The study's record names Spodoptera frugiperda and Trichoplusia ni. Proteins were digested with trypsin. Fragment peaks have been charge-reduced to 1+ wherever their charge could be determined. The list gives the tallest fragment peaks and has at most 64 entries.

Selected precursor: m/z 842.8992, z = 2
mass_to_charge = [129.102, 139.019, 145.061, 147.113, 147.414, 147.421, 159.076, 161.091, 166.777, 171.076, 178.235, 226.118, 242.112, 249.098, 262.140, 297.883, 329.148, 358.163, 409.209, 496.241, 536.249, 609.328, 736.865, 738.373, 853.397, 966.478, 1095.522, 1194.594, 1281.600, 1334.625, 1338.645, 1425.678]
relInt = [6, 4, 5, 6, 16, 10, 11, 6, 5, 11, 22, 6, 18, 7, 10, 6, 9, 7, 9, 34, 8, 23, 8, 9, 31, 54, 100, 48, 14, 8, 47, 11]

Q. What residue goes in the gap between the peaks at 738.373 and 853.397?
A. A gap of 115.024 fits aspartate (D), residue mass 115.027.

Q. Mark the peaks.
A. y1 = 147.113, y2 = 262.140, y3 = 409.209, y4 = 496.241, y5 = 609.328, y6 = 738.373, y7 = 853.397, y8 = 966.478, y9 = 1095.522, y10 = 1194.594, y12 = 1338.645, y13 = 1425.678, b2 = 159.076, y1-H2O = 129.102, b3-H2O = 242.112, b4-H2O = 329.148, int. SG = 145.061, int. ELD = 358.163

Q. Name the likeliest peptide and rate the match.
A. ASTSGSVELDELSFDK (near certain)

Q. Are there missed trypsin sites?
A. No.